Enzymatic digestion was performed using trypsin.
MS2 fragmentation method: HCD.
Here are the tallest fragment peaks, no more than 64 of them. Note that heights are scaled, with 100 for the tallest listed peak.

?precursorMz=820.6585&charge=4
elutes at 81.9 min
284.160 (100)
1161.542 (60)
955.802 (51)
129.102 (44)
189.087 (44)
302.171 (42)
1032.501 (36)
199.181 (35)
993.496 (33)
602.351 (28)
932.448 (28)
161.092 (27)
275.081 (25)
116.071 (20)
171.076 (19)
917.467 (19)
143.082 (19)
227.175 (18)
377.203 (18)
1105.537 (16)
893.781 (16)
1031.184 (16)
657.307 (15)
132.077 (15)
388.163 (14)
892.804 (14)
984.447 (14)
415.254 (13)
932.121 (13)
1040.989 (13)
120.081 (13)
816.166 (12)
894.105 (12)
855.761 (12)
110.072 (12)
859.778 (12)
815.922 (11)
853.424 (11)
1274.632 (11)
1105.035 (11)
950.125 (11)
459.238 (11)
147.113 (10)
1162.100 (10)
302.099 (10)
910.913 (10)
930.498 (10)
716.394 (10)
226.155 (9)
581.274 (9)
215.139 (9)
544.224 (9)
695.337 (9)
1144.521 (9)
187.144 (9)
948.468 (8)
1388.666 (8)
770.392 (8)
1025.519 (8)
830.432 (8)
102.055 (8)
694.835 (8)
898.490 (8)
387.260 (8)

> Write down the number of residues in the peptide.
Its length is 29 residues.

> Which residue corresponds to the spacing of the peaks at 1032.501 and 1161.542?
A gap of 129.041 fits glutamate (E), residue mass 129.043.

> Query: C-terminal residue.
The residue is lysine (K).

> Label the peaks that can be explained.
imm. E 102.055
imm. F 120.081
y1-H2O 129.102
y1 147.113
a2 161.092
b2-H2O 171.076
int. TL-CO 187.144
b2 189.087
int. LL-CO 199.181
int. TL 215.139
int. PK 226.155
int. LL 227.175
b3-H2O 284.160
int. ADD 302.099
b3 302.171
y3 377.203
a4 387.260
b4 415.254
y8++ 459.238
y10++ 581.274
y5 602.351
y12++ 694.835
y12++ M+1 695.337
y6 716.394
y7 830.432
y23+++ 893.781
y16++ 910.913
y8 917.467
y24+++ 932.121
y24+++ M+1 932.448
y25+++ 955.802
y17++ 984.447
y26+++ 993.496
y27+++ 1031.184
y9 1032.501
y18++ 1040.989
y19++ 1105.035
y19++ M+1 1105.537
y10-NH3 1144.521
y10 1161.542
y11 1274.632
y12 1388.666

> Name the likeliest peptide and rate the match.
STLLADDLEIKLFESSENIEDSNNPKTEK
Conf.: 0.99